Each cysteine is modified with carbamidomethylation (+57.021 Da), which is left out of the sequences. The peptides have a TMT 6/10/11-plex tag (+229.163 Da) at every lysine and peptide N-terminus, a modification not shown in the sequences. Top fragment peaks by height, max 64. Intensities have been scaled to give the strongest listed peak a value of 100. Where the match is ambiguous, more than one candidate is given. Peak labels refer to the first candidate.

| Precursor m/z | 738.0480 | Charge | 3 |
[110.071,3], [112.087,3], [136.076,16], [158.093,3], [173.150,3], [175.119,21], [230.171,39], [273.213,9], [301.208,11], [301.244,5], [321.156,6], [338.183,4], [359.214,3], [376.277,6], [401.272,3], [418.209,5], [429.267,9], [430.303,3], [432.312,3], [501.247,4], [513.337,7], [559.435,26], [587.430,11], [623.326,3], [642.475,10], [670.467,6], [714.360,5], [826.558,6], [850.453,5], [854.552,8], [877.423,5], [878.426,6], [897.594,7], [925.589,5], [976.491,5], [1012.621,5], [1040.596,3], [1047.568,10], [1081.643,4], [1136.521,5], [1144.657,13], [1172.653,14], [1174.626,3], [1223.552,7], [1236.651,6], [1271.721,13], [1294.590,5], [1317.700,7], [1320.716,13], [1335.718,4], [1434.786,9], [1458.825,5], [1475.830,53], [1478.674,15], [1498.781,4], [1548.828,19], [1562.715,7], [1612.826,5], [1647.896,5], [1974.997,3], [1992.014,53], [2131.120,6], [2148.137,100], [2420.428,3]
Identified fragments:
112.087 Imm-R-NH3
136.076 Imm-Y
158.093 y_1-NH3
175.119 y_1
230.171 tag ion
321.156 y_2-NH3
338.183 y_2
501.247 y_3
559.435 a_1
587.430 b_1
670.467 b_2-CH4SO
714.360 y_5
854.552 b_4-CH4SO
877.423 y_6
925.589 b_5-CH4SO
976.491 y_7
1012.621 b_6-CH4SO
1136.521 y_8
1172.653 b_7-CH4SO
1223.552 y_9
1236.651 b_7
1271.721 b_8-CH4SO
1294.590 y_10
1317.700 b_8-H2O
1335.718 b_8
1434.786 b_9-CH4SO
1478.674 y_12
1498.781 b_9
1548.828 b_10-CH4SO
1612.826 b_10
1647.896 b_11-CH4SO
Proposed peptides:
1) KM(+15.99)PSASCVYNVYYR	high
Modifications: oxidation on M2
Monoisotopic mass: 2211.1222 Da
Precursor mass error: -0.0 ppm
Backbone bonds with an ion: 12 of 13
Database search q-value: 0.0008
Protein match: Sortilin-related receptor (SORL1, Q92673)
Position in protein: 1580-1593
Residues whose order the peaks leave open: P3-S4

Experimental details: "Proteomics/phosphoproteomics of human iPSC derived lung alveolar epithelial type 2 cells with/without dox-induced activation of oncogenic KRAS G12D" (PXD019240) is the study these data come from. The sample was taken from Homo sapiens. The sample: strain: iPSC line with NKX2-1 GFP and SFTPC tdTomato reporters; material: iPSC-derived alveolar epithelial type 2 cells; genotype: doxycycline-inducible KRAS G12D in AAVS1; extract: whole proteome; tmt mix: doxycycline vs vehicle. Enzyme used for proteolysis: trypsin. The peptides were measured on Q Exactive HF-X. These are deconvoluted peaks, so an ion of higher charge, the precursor included, can appear at its 1+ m/z.